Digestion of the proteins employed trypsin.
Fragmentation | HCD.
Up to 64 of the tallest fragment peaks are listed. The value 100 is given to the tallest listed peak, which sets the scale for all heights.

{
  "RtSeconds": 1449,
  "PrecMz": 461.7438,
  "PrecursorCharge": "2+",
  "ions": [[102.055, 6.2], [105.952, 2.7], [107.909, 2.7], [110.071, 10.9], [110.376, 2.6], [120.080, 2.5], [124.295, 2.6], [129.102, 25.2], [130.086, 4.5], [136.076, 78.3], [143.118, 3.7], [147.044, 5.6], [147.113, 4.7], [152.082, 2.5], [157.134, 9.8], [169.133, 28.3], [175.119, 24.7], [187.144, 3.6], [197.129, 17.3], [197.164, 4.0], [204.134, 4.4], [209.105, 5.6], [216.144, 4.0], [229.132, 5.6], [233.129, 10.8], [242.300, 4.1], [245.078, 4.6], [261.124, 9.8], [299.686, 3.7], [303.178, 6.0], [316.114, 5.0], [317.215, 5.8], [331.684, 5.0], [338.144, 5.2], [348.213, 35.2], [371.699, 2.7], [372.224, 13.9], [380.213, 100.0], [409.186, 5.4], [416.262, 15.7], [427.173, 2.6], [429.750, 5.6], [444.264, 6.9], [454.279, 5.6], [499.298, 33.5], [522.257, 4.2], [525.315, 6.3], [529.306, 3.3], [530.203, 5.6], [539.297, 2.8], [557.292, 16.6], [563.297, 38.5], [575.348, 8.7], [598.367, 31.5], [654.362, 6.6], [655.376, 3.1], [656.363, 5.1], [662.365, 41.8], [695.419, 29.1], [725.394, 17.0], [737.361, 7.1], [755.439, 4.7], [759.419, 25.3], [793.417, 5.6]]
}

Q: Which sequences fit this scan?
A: YPVM[Oxidation]IQR
Estimated probability: 0.99

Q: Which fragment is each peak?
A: 136.076 [Y immonium], 169.133 [internal PV-CO], 175.119 [y1], 197.129 [internal PV], 233.129 [a2], 261.124 [b2], 299.686 [y5-CH4SO++], 303.178 [y2], 331.684 [y5++], 348.213 [y6-CH4SO++], 371.699 [y6-NH3++], 380.213 [y6++], 416.262 [y3], 499.298 [y4-CH4SO], 563.297 [y4], 598.367 [y5-CH4SO], 662.365 [y5], 695.419 [y6-CH4SO], 759.419 [y6]

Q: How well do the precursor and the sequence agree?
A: Calc. m/z 461.7444, error -1.3 ppm.

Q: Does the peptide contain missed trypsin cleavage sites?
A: No, none.

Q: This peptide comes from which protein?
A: Mitochondrial enolase superfamily member 1 (ENOSF1, Q7L5Y1), residues 397 to 403.

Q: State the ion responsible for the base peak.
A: The annotation at m/z 380.213 is y6++, which stands for the last 6 residues (PVMIQR), charge 2+.